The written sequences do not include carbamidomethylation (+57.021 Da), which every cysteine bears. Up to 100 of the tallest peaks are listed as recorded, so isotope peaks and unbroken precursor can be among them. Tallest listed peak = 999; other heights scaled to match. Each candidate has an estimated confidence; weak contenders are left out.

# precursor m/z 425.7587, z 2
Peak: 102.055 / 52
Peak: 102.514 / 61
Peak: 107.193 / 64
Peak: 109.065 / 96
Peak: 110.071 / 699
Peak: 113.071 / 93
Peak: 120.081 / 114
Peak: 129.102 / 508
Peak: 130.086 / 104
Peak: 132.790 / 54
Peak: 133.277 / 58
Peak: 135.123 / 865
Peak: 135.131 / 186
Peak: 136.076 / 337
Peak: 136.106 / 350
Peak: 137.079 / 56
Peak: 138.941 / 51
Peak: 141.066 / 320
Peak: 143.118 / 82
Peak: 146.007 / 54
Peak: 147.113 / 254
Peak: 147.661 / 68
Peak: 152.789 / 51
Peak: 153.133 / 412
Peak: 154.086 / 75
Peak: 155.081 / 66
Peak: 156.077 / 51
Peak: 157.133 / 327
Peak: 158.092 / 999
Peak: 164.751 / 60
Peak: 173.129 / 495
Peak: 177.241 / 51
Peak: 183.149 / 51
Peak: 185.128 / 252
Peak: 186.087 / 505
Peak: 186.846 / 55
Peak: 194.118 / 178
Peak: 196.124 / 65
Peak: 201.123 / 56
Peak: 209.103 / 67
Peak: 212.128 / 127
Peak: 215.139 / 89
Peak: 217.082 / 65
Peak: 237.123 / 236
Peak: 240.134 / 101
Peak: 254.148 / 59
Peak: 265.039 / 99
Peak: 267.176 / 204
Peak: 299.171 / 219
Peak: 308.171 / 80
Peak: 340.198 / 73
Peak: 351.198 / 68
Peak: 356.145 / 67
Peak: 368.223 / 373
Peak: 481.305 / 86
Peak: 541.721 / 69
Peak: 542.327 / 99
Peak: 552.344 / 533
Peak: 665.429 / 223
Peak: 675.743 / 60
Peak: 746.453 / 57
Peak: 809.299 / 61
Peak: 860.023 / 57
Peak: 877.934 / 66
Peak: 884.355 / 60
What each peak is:
y1: 153.13
y2: 267.18
y3: 368.22
y4: 481.31
y5: 552.34
y6: 665.43
b2: 186.09
b3: 299.17
y1-H2O: 135.12
y1-NH3: 136.11
y3-NH3: 351.20
a2: 158.09
Sequence: NAIAITNK[Label:13C(6)]
Posterior probability: 99%
PTMs: a heavy SILAC label on K8
Molecular formula: C30[13C]6H65N11O12
Monoisotopic mass: 849.5015 Da
Mass error: +1.5 ppm
Bonds covered: 6 of 7
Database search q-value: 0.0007
From protein: Stromal membrane-associated protein 1 (Smap1, Q91VZ6)
Taxon: Mus musculus
Measured neutral mass: 849.503 Da
Order not fixed by the main ion series: N1-A2

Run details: Sampled organism(s): Mus musculus. Sample conditions: treatment: germ-free. Proteins were digested with trypsin. The technique used to fragment the peptides was HCD.